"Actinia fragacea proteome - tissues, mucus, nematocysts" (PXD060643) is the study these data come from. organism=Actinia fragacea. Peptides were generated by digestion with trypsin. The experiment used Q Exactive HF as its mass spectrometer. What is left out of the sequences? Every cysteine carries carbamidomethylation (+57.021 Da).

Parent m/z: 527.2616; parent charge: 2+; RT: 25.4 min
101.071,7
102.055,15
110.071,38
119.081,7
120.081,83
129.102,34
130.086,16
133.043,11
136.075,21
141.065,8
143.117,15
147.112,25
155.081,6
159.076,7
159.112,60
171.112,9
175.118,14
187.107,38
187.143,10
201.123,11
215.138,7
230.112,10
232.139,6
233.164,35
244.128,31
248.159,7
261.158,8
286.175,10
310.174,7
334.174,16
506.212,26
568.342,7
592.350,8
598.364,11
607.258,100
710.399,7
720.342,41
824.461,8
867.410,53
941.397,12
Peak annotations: 175.12 [y1], 506.21 [y4], 607.26 [y5], 720.34 [y6], 867.41 [y7], 187.11 [b2], 334.17 [b3], 159.11 [a2], 141.07 [int TG-H2O], 159.08 [int TG], 187.14 [int IT-CO], 215.14 [int IT], 233.16 [int FI-CO], 261.16 [int FI], 120.08 [immonium F], 133.04 [immonium C(cam)]
Proposed peptides:
- SVFITGCNR [very strong, 99%]
Modifications: only the fixed ones
Formula: C44H72N14O14S
Calculated mass: 1052.5073 Da
Error: +1.3 ppm
Bond coverage: 5 of 8
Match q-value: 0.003
From protein: Uncharacterized protein LOC116288521 (LOC116288521, A0A6P8HF40)
Neutral mass: 1052.509 Da
Stretches of unproven order: S1-V2, G6-N8